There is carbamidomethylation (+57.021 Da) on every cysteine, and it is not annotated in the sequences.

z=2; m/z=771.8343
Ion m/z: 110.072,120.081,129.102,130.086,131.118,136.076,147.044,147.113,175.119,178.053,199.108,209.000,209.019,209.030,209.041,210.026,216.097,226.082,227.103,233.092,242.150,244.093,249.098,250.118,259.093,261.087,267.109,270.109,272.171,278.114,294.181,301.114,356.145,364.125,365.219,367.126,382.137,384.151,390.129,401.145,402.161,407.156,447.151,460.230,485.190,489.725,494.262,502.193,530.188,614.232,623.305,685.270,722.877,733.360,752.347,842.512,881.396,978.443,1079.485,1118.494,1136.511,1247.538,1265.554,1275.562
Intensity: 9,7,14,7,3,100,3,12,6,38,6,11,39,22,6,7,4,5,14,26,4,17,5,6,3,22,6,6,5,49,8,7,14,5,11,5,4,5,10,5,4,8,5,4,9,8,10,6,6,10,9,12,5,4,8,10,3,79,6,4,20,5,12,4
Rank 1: YNEGTPEEEEAFK
Match confidence: very high
Modifications: none | Molecular formula: C67H95N15O27 | Calculated mass: 1541.6522 Da | Error: +1.2 ppm | Matched intensity: 67% | Cleavages seen: 11 of 12
Annotation:
120.081,F immonium
129.102,y1-18
130.086,y1-17
136.076,Y immonium
147.113,y1
199.108,internal TP
216.097,internal NE-28
226.082,internal NE-18
227.103,internal PE
244.093,internal NE
250.118,a2
259.093,internal EE
261.087,b2-17
278.114,b2
294.181,y2
301.114,internal NEG
356.145,internal PEE
365.219,y3
390.129,b3-17
402.161,internal NEGT
407.156,b3
447.151,b4-17
485.190,internal PEEE
489.725,y8(2+)
494.262,y4
614.232,internal PEEEE
623.305,y5
685.270,internal PEEEEA
752.347,y6
881.396,y7
978.443,y8
1079.485,y9
1118.494,y10-18
1136.511,y10
1247.538,y11-18
1265.554,y11

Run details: Sample origin: Macrostomum lignano. Sample conditions: strain: DV1; material: tail tissue; extract: deglycosylated. The proteins were cleaved with trypsin. Instrument and fragmentation method: Q Exactive, HCD.